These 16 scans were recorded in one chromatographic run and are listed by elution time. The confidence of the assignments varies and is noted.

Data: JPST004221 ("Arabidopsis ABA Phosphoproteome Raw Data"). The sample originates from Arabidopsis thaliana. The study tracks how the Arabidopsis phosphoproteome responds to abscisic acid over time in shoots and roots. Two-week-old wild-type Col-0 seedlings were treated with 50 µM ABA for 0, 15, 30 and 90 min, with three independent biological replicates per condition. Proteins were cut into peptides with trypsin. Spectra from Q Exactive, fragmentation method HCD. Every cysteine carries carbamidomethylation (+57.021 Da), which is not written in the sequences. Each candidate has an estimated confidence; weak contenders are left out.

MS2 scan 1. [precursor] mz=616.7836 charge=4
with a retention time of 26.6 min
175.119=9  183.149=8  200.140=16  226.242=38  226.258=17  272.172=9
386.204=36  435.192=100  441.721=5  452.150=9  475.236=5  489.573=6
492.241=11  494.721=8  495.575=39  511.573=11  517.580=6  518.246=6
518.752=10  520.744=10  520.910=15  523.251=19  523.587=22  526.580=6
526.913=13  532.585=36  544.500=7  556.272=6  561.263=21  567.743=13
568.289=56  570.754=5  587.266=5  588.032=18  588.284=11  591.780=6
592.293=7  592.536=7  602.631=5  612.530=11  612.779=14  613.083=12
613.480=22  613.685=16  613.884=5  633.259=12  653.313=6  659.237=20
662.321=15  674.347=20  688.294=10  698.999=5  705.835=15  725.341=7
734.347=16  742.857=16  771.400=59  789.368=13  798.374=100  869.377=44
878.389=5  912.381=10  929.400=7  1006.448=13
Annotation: 175.119 = y1 | 492.241 = y4 | 659.237 = y5 | 869.377 = y7 | 435.192 = y7++ | 518.246 = y14+++ | 688.294 = b6 | 912.381 = b8 | 520.744 = b9++ | 612.779 = b11++ | 662.321 = b12++ | 705.835 = b13++ | 734.347 = b14++ | 798.374 = b15++ | 532.585 = b15+++ | 602.631 = b17+++ | 561.263 = y5-H3PO4 | 674.347 = y6-H3PO4 | 771.400 = y7-H3PO4 | 386.204 = y7-H3PO4++ | 653.313 = b12-H2O++ | 725.341 = b14-H2O++ | 789.368 = b15-H2O++ | 592.293 = precursor-H3PO4++++ | 612.530 = precursor-NH3++++ | 556.272 = internal-PSVSGQ
Suggested sequence: ERGESESHKPSVSGQPLS[Phospho]STER
Confidence: fairly confident, 90%
Other contenders: ERGESESHKPSVSGQPLSS[Phospho]TER (doubtful, 5%)
Mods: phosphorylation on S18
Theoretical neutral mass: 2463.1027 Da
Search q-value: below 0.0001

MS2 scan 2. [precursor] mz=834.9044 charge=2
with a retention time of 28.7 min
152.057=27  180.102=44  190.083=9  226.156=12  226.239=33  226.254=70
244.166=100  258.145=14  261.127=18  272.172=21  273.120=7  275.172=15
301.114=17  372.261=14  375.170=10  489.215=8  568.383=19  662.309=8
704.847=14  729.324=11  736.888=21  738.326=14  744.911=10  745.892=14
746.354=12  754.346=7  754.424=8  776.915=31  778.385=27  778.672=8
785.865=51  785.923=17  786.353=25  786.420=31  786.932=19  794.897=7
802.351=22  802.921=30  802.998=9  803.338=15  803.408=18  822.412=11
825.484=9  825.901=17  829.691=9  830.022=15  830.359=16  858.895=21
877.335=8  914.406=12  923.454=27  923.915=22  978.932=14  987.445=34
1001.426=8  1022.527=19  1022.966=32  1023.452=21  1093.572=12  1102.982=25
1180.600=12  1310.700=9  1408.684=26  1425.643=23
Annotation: 244.166 = y2 | 372.261 = y3 | 568.383 = y5 | 822.412 = y7 | 923.454 = y8 | 1022.527 = y9 | 1093.572 = y10 | 1180.600 = y11 | 1408.684 = y13 | 704.847 = y13++ | 261.127 = b2 | 375.170 = b3 | 489.215 = b4 | 746.354 = b7 | 1425.643 = b13 | 226.156 = y2-H2O | 825.484 = y8-H3PO4 | 1310.700 = y13-H3PO4 | 729.324 = b7-NH3 | 785.923 = precursor-H3PO4++ | 825.901 = precursor-H2O++ | 258.145 = internal-SAV | 273.120 = internal-NSA | 786.420 = precursor-H3PO4++ isotope
Suggested sequence: IM[Oxidation]NNSAVTSS[Phospho]PVKPK
Confidence: fairly confident, 85%
Other contenders: IM[Oxidation]NNSAVTS[Phospho]SPVKPK (doubtful, 10%)
Mods: oxidation on M2 and phosphorylation on S10
Theoretical neutral mass: 1667.7954 Da
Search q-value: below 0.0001

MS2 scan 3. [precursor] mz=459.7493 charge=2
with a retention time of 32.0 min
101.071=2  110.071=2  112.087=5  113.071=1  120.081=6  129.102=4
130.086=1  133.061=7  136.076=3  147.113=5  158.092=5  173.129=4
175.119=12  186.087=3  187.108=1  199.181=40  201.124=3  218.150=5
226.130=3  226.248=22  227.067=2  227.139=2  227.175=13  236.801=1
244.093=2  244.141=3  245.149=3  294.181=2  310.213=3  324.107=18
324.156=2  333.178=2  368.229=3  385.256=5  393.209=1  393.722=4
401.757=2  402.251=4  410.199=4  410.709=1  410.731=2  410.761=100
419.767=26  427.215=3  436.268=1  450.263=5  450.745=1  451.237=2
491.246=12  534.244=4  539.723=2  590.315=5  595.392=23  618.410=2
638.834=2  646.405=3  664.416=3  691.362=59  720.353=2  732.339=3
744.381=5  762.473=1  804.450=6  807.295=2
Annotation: 175.119 = y1 | 385.256 = y3 | 595.392 = y5 | 324.107 = b2 | 534.244 = b4 | 744.381 = b6 | 158.092 = y1-NH3 | 368.229 = y3-NH3 | 664.416 = y6-H3PO4 | 226.130 = b2-H3PO4 | 436.268 = b4-H3PO4 | 646.405 = b6-H3PO4 | 410.761 = precursor-H3PO4++ | 450.745 = precursor-H2O++ | 451.237 = precursor-NH3++ | 112.087 = R-NH3 immonium
Suggested sequence: RS[Phospho]PLPLR
Confidence: fairly confident, 95%
Other contenders: -
Mods: phosphorylation on S2
Theoretical neutral mass: 917.4848 Da
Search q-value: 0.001

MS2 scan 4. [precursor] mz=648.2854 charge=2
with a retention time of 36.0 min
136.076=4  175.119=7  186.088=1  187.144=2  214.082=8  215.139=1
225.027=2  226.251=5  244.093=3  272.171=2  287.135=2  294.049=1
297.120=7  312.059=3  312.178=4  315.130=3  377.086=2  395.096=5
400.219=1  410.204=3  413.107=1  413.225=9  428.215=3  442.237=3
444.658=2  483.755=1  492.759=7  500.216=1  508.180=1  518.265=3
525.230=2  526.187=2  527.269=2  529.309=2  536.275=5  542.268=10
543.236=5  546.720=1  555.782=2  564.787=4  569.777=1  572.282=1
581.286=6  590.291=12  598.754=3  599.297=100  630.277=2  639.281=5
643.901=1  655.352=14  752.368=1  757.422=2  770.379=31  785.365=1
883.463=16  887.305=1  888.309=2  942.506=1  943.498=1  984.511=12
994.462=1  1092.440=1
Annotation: 175.119 = y1 | 312.178 = y2 | 413.225 = y3 | 542.268 = y4 | 655.352 = y5 | 770.379 = y6 | 883.463 = y7 | 442.237 = y7++ | 984.511 = y8 | 492.759 = y8++ | 536.275 = y9++ | 564.787 = y10++ | 225.027 = b2 | 312.059 = b3 | 413.107 = b4 | 526.187 = b5 | 752.368 = y6-H2O | 483.755 = y8-H2O++ | 527.269 = y9-H2O++ | 555.782 = y10-H2O++ | 214.082 = b3-H3PO4 | 294.049 = b3-H2O | 315.130 = b4-H3PO4 | 395.096 = b4-H2O | 428.215 = b5-H3PO4 | 508.180 = b5-H2O | 543.236 = b6-H3PO4 | 785.365 = b8-H3PO4 | 599.297 = precursor-H3PO4++ | 639.281 = precursor-H2O++ | 187.144 = internal-TL-CO | 215.139 = internal-TL
Suggested sequence: S[Phospho]GSTLDLETHR
Confidence: leaning, 65%
Other contenders: SGS[Phospho]TLDLETHR (doubtful, 30%)

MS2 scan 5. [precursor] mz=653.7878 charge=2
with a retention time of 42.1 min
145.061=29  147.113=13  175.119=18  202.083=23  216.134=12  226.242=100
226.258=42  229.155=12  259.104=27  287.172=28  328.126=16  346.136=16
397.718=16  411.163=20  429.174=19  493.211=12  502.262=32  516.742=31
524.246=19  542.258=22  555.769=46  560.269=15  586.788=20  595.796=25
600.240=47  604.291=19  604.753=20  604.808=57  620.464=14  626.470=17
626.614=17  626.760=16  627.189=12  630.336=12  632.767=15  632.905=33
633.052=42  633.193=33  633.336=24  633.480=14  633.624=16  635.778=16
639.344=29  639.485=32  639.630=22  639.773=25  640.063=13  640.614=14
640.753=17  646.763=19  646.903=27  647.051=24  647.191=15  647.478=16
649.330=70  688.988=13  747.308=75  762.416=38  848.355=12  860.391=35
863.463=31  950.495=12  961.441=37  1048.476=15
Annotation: 147.113 = y1 | 600.240 = y5 | 747.308 = y6 | 860.391 = y7 | 961.441 = y8 | 1048.476 = y9 | 145.061 = b2 | 202.083 = b3 | 259.104 = b4 | 346.136 = b5 | 560.269 = b7 | 216.134 = y2-H3PO4 | 287.172 = y3-H3PO4 | 502.262 = y5-H3PO4 | 649.330 = y6-H3PO4 | 762.416 = y7-H3PO4 | 863.463 = y8-H3PO4 | 950.495 = y9-H3PO4 | 328.126 = b5-H2O | 429.174 = b6-H2O | 542.258 = b7-H2O
Suggested sequence: SGGGSTLFSQAS[Phospho]K
Confidence: confident, 98%
Other contenders: -
Mods: phosphorylation on S12
Theoretical neutral mass: 1305.5602 Da
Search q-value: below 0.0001

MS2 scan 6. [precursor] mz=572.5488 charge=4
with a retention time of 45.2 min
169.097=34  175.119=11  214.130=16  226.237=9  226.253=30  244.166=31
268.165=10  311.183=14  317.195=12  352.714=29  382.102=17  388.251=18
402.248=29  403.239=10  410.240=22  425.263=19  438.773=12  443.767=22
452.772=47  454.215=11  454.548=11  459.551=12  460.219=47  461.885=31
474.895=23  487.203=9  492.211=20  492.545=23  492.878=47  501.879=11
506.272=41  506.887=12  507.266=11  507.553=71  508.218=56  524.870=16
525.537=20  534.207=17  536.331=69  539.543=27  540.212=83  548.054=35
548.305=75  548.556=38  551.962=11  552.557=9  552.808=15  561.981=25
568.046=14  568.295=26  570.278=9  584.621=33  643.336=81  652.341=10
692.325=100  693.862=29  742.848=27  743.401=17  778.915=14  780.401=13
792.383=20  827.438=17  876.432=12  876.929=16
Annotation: 175.119 = y1 | 506.272 = y4 | 692.325 = y12++ | 461.885 = y12+++ | 742.848 = y13++ | 792.383 = y14++ | 876.432 = y16++ | 584.621 = y16+++ | 214.130 = b2 | 311.183 = b3 | 536.331 = b5 | 317.195 = b6++ | 352.714 = b7++ | 402.248 = b8++ | 452.772 = b9++ | 643.336 = y12-H3PO4++ | 693.862 = y13-H3PO4++ | 743.401 = y14-H3PO4++ | 778.915 = y15-H3PO4++ | 827.438 = y16-H3PO4++ | 443.767 = b9-H2O++ | 548.054 = precursor-H3PO4++++ | 568.046 = precursor-H2O++++ | 568.295 = precursor-NH3++++ | 169.097 = internal-PA | 268.165 = internal-PAV | 548.305 = precursor-H3PO4++++ isotope | 548.556 = precursor-H3PO4++++ 2nd isotope | 876.929 = y16++ isotope
Suggested sequence: RGPPKPAVTPSSSRPVS[Phospho]PFSR
Confidence: leaning, 75%
Other contenders: RGPPKPAVTPSS[Phospho]SRPVSPFSR (doubtful, 5%); RGPPKPAVTPSSS[Phospho]RPVSPFSR (doubtful, 5%)

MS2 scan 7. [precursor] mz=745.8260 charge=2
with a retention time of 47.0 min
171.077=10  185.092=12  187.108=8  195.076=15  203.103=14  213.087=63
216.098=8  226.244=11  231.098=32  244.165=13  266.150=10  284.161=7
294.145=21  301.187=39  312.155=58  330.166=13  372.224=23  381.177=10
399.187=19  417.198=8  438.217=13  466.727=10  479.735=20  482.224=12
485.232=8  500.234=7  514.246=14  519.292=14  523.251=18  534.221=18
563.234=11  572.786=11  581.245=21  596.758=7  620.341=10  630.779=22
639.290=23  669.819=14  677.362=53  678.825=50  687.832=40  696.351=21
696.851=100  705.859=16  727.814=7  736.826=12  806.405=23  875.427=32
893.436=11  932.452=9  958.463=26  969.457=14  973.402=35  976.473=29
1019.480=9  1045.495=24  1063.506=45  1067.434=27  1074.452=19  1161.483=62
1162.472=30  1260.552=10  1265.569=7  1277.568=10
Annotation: 244.165 = y2 | 301.187 = y3 | 372.224 = y4 | 519.292 = y5 | 620.341 = y6 | 677.362 = y7 | 806.405 = y8 | 973.402 = y9 | 1074.452 = y10 | 1161.483 = y11 | 581.245 = y11++ | 1260.552 = y12 | 630.779 = y12++ | 231.098 = b2 | 330.166 = b3 | 417.198 = b4 | 284.161 = y3-NH3 | 875.427 = y9-H3PO4 | 438.217 = y9-H3PO4++ | 976.473 = y10-H3PO4 | 1063.506 = y11-H3PO4 | 213.087 = b2-H2O | 312.155 = b3-H2O | 399.187 = b4-H2O | 500.234 = b5-H2O | 203.103 = a2 | 187.108 = internal-VS
Suggested sequence: ETVSTS[Phospho]EGTFAGPK
Confidence: fairly confident, 95%
Other contenders: -
Mods: phosphorylation on S6
Theoretical neutral mass: 1489.6338 Da
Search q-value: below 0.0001

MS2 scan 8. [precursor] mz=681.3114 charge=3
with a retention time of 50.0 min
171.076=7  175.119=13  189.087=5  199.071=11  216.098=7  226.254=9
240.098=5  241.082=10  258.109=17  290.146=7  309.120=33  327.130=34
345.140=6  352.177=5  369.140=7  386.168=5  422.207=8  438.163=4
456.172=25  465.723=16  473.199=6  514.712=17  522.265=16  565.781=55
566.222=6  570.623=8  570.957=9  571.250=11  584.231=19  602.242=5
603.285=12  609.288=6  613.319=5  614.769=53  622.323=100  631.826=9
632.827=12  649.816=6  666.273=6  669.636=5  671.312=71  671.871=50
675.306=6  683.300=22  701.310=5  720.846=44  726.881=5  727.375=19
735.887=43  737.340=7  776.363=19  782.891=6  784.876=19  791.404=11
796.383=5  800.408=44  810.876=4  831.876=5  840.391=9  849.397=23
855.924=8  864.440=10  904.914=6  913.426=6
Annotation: 175.119 = y1 | 290.146 = y2 | 352.177 = y5++ | 514.712 = y8++ | 571.250 = y9++ | 614.769 = y10++ | 671.312 = y11++ | 720.846 = y12++ | 784.876 = y13++ | 849.397 = y14++ | 913.426 = y15++ | 609.288 = y15+++ | 345.140 = b3 | 602.242 = b5 | 701.310 = b6 | 422.207 = y7-H3PO4++ | 465.723 = y8-H3PO4++ | 522.265 = y9-H3PO4++ | 565.781 = y10-H3PO4++ | 622.323 = y11-H3PO4++ | 735.887 = y13-H3PO4++ | 776.363 = y13-NH3++ | 800.408 = y14-H3PO4++ | 840.391 = y14-H2O++ | 864.440 = y15-H3PO4++ | 904.914 = y15-NH3++ | 199.071 = b2-H2O | 327.130 = b3-H2O | 456.172 = b4-H2O | 584.231 = b5-H2O | 683.300 = b6-H2O | 796.383 = b7-H2O | 189.087 = a2 | 675.306 = precursor-H2O+++ | 216.098 = internal-SQ | 240.098 = internal-QE-H2O | 258.109 = internal-QE | 386.168 = internal-QEQ | 473.199 = internal-SQEQ
Suggested sequence: ESQEQVLSLSAS[Phospho]QREDR
Confidence: leaning, 70%
Other contenders: ESQEQVLSLS[Phospho]ASQREDR (doubtful, 30%)

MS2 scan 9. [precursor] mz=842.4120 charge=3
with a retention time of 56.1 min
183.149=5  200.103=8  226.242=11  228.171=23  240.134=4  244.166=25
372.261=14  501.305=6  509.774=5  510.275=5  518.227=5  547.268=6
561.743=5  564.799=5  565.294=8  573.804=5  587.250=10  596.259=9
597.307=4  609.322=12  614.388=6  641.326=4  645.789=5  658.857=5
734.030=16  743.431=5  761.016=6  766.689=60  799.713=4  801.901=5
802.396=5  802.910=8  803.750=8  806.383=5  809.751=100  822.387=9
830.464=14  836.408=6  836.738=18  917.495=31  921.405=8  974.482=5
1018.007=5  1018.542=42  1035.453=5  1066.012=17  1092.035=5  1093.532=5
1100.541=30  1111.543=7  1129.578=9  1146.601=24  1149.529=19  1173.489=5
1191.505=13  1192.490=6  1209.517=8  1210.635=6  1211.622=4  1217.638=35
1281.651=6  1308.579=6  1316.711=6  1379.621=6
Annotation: 244.166 = y2 | 372.261 = y3 | 501.305 = y4 | 614.388 = y5 | 743.431 = y6 | 830.464 = y7 | 917.495 = y8 | 1018.542 = y9 | 509.774 = y9++ | 1146.601 = y10 | 573.804 = y10++ | 1217.638 = y11 | 609.322 = y11++ | 1316.711 = y12 | 658.857 = y12++ | 802.910 = y15++ | 1149.529 = y21++ | 766.689 = y21+++ | 799.713 = y22+++ | 228.171 = b2 | 806.383 = b7 | 921.405 = b8 | 1035.453 = b9 | 518.227 = b9++ | 561.743 = b10++ | 1209.517 = b11 | 1308.579 = b12 | 1379.621 = b13 | 1129.578 = y10-NH3 | 564.799 = y10-H2O++ | 565.294 = y10-NH3++ | 1100.541 = y21-H3PO4++ | 1111.543 = b11-H3PO4 | 1191.505 = b11-H2O | 1192.490 = b11-NH3 | 596.259 = b11-H2O++ | 645.789 = b12-H2O++ | 1281.651 = b13-H3PO4 | 641.326 = b13-H3PO4++ | 809.751 = precursor-H3PO4+++ | 836.408 = precursor-H2O+++ | 836.738 = precursor-NH3+++ | 200.103 = internal-AQ | 510.275 = y9++ isotope
Suggested sequence: KVPSS[Phospho]NLDNSSVAQTSSELEKPK
Confidence: tentative, 60%
Other contenders: KVPS[Phospho]SNLDNSSVAQTSSELEKPK (tentative, 40%)

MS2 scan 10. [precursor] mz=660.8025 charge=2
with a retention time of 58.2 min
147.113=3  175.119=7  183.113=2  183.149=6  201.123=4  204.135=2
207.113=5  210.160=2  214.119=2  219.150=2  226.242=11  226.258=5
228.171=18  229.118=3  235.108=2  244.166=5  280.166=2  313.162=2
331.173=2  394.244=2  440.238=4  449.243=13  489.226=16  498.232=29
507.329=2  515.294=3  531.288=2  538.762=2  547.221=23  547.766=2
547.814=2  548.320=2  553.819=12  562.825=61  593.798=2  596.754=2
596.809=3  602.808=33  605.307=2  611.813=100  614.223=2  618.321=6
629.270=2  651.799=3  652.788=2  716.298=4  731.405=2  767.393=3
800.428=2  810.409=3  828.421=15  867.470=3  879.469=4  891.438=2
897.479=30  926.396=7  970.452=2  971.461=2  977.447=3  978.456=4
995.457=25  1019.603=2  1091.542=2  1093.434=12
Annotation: 175.119 = y1 | 629.270 = y5 | 716.298 = y6 | 1093.434 = y9 | 547.221 = y9++ | 596.754 = y10++ | 228.171 = b2 | 605.307 = b5 | 331.173 = y3-H3PO4 | 531.288 = y5-H3PO4 | 618.321 = y6-H3PO4 | 731.405 = y7-H3PO4 | 995.457 = y9-H3PO4 | 498.232 = y9-H3PO4++ | 547.766 = y10-H3PO4++ | 210.160 = b2-H2O | 394.244 = b4-H3PO4 | 507.329 = b5-H3PO4 | 611.813 = precursor-H3PO4++ | 651.799 = precursor-H2O++ | 183.113 = internal-LS-H2O | 201.123 = internal-LS
Suggested sequence: KVPS[Phospho]LSSLSS[Phospho]R
Confidence: tentative, 50%
Other contenders: KVPS[Phospho]LSSLS[Phospho]SR (tentative, 40%); KVPS[Phospho]LSS[Phospho]LSSR (doubtful, 5%)

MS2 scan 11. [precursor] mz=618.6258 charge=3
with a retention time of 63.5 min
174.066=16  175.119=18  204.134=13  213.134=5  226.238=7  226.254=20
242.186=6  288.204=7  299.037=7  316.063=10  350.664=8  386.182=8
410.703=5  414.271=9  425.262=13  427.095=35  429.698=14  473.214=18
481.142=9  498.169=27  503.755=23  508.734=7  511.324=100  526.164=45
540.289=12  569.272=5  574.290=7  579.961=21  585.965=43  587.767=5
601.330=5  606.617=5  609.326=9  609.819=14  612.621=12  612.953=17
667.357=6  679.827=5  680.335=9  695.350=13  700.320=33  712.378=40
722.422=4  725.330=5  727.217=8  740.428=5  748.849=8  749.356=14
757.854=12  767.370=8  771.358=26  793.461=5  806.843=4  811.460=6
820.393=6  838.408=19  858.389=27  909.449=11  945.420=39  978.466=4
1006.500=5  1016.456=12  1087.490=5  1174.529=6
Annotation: 175.119 = y1 | 288.204 = y2 | 425.262 = y3 | 213.134 = y3++ | 540.289 = y4 | 700.320 = y5 | 350.664 = y5++ | 771.358 = y6 | 386.182 = y6++ | 858.389 = y7 | 429.698 = y7++ | 945.420 = y8 | 473.214 = y8++ | 1016.456 = y9 | 508.734 = y9++ | 1087.490 = y10 | 1174.529 = y11 | 587.767 = y11++ | 679.827 = y13++ | 806.843 = y15++ | 242.186 = b2 | 680.335 = b6 | 767.370 = b7 | 838.408 = b8 | 909.449 = b9 | 757.854 = y15-H3PO4++ | 749.356 = b7-H2O | 740.428 = b8-H3PO4 | 820.393 = b8-H2O | 410.703 = b8-H2O++ | 811.460 = b9-H3PO4 | 978.466 = b10-H2O | 585.965 = precursor-H3PO4+++ | 612.621 = precursor-H2O+++ | 612.953 = precursor-NH3+++
Suggested sequence: KLSS[Phospho]ALSAASSACDHIR
Confidence: tentative, 50%
Other contenders: KLS[Phospho]SALSAASSACDHIR (tentative, 50%)

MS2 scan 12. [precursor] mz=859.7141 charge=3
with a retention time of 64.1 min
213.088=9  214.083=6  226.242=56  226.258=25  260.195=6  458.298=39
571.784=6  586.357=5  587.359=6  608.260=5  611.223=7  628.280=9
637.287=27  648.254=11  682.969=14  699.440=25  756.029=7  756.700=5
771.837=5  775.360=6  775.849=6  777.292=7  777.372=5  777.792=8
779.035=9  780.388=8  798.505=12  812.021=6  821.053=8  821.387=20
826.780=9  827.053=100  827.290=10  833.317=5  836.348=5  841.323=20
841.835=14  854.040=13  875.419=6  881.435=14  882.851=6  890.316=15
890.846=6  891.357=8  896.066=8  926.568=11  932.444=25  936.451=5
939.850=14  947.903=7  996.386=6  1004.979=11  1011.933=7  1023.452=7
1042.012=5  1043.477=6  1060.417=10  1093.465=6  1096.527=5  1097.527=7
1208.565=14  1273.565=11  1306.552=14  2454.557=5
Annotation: 260.195 = y2 | 458.298 = y4 | 586.357 = y5 | 699.440 = y6 | 798.505 = y7 | 926.568 = y8 | 936.451 = y16++ | 1004.979 = y17++ | 756.029 = y19+++ | 611.223 = b10++ | 890.316 = b15++ | 939.850 = b16++ | 996.386 = b17++ | 1060.417 = b18++ | 214.083 = b3-H3PO4 | 608.260 = b6-H3PO4 | 648.254 = b12-H3PO4++ | 777.292 = b14-H3PO4++ | 841.323 = b15-H3PO4++ | 827.053 = precursor-H3PO4+++ | 854.040 = precursor-NH3+++ | 777.792 = b14-H3PO4++ isotope
Suggested sequence: SGS[Phospho]WAHDRDEGDEEQVLQPTIK
Confidence: tentative, 55%
Other contenders: S[Phospho]GSWAHDRDEGDEEQVLQPTIK (tentative, 45%)

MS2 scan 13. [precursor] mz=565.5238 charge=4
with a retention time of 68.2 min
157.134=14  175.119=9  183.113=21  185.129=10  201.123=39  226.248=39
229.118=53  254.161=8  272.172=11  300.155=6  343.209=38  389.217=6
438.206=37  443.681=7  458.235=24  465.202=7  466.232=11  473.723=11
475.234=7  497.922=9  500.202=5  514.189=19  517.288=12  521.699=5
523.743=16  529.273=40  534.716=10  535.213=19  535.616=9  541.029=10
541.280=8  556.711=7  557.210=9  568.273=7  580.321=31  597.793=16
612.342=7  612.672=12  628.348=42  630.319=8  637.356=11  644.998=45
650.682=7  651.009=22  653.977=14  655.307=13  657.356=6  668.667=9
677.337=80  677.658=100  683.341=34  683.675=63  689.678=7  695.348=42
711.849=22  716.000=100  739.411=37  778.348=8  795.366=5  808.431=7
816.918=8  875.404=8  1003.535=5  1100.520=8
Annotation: 175.119 = y1 | 272.172 = y2 | 343.209 = y3 | 458.235 = y4 | 529.273 = y5 | 739.411 = y7 | 1100.520 = y10 | 653.977 = y17+++ | 677.658 = y18+++ | 716.000 = y19+++ | 229.118 = b2 | 300.155 = b3 | 677.337 = b12++ | 254.161 = y2-H2O | 808.431 = b8-H3PO4 | 628.348 = b12-H3PO4++ | 711.849 = b13-H3PO4++ | 816.918 = b15-H3PO4++ | 201.123 = a2 | 541.029 = precursor-H3PO4++++ | 157.134 = internal-LA-CO | 185.129 = internal-LA | 541.280 = precursor-H3PO4++++ isotope
Suggested sequence: LDAARPTT[Phospho]PRPPS[Phospho]PLADAPR
Confidence: fairly confident, 85%
Other contenders: LDAARPT[Phospho]TPRPPS[Phospho]PLADAPR (doubtful, 10%)
Mods: phosphorylation on T8 and phosphorylation on S13
Theoretical neutral mass: 2258.0610 Da

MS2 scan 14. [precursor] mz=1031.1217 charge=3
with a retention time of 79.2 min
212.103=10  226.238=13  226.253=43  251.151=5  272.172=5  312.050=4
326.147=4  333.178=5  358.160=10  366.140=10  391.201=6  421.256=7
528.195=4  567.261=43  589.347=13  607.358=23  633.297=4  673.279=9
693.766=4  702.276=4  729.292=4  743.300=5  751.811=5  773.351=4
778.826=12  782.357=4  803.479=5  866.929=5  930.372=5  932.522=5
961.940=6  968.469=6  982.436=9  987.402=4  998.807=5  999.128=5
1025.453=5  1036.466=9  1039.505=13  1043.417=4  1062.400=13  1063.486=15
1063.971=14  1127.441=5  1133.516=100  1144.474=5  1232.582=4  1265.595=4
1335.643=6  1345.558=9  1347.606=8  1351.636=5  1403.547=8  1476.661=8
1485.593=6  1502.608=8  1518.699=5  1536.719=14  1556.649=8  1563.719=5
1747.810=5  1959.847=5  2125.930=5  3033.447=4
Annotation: 333.178 = y3 | 1036.466 = y10 | 1133.516 = y11 | 567.261 = y11++ | 1232.582 = y12 | 1347.606 = y13 | 1476.661 = y14 | 1043.417 = b10 | 1144.474 = b11 | 1403.547 = b14 | 1502.608 = b15 | 326.147 = b4-H2O | 1127.441 = b11-NH3 | 1485.593 = b15-NH3 | 1025.453 = precursor-NH3+++ | 212.103 = internal-PGG | 358.160 = internal-IED
Suggested sequence: GNTANNNNNETSGDVIEDVPGGEESMIGEK
Confidence: fairly confident, 90%
Other contenders: -
Mods: none
Theoretical neutral mass: 3090.3320 Da
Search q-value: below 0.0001

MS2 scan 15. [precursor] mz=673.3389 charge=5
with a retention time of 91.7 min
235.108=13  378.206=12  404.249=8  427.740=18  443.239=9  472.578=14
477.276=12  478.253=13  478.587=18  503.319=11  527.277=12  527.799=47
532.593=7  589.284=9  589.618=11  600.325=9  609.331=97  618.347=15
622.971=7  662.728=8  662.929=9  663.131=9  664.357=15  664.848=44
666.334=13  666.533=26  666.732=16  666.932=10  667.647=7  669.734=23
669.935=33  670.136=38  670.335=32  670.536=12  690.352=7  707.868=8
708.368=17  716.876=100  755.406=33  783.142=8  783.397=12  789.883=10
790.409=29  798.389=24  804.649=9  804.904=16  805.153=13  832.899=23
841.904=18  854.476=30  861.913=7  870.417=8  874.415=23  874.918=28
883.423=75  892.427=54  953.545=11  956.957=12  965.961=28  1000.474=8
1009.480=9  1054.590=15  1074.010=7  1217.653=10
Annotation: 404.249 = y4 | 503.319 = y5 | 618.347 = y6 | 755.406 = y7 | 378.206 = y7++ | 854.476 = y8 | 427.740 = y8++ | 953.545 = y9 | 477.276 = y9++ | 1054.590 = y10 | 527.799 = y10++ | 1217.653 = y11 | 609.331 = y11++ | 716.876 = y13++ | 478.253 = y13+++ | 790.409 = y14++ | 527.277 = y14+++ | 235.108 = b2 | 798.389 = b14++ | 532.593 = b14+++ | 841.904 = b15++ | 892.427 = b16++ | 965.961 = b17++ | 1009.480 = b18++ | 664.357 = y12-H2O++ | 664.848 = y12-NH3++ | 707.868 = y13-H2O++ | 708.368 = y13-NH3++ | 832.899 = b15-H2O++ | 883.423 = b16-H2O++ | 956.957 = b17-H2O++ | 1000.474 = b18-H2O++ | 669.734 = precursor-H2O^5 | 669.935 = precursor-NH3^5 | 478.587 = y13+++ isotope | 670.136 = precursor-NH3^5 isotope | 670.335 = precursor-NH3^5 2nd isotope | 670.536 = precursor-NH3^5 3rd isotope
Suggested sequence: FSVNGKPIYHFM[Oxidation]GTSTFSQYTVVHDVSVAK
Confidence: fairly confident, 90%
Other contenders: -
Mods: oxidation on M12
Theoretical neutral mass: 3361.6441 Da
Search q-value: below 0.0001

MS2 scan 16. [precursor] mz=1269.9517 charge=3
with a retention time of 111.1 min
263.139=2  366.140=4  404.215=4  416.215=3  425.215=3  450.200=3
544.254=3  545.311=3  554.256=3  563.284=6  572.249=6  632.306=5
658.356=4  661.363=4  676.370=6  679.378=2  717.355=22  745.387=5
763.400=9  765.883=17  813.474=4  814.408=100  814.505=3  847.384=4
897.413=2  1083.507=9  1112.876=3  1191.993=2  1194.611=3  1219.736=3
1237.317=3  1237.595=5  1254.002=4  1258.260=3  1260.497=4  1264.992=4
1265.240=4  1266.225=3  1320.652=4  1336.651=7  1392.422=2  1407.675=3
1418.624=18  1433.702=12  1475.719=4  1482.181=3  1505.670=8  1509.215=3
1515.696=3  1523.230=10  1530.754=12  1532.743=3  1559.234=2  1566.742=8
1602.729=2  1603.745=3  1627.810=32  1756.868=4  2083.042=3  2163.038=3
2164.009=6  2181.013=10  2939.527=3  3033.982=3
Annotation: 425.215 = y3 | 554.256 = y4 | 1083.507 = y10 | 1336.651 = y13 | 1433.702 = y14 | 717.355 = y14++ | 1530.754 = y15 | 765.883 = y15++ | 1627.810 = y16 | 814.408 = y16++ | 1756.868 = y17 | 1237.595 = y23++ | 1523.230 = y28++ | 1566.742 = y29++ | 450.200 = b4 | 563.284 = b5 | 676.370 = b6 | 763.400 = b7 | 2181.013 = b19 | 658.356 = b6-H2O | 745.387 = b7-H2O | 2083.042 = b19-H3PO4 | 2164.009 = b19-NH3 | 416.215 = internal-SSQL | 545.311 = internal-PPPPGV | 572.249 = internal-PPS[Phospho]PL
Suggested sequence: FSSQLISPPS[Phospho]PLPLDYTQEPPPPGVSNGASLEYSR
Confidence: fairly confident, 90%
Other contenders: -
Mods: phosphorylation on S10
Theoretical neutral mass: 3806.8081 Da
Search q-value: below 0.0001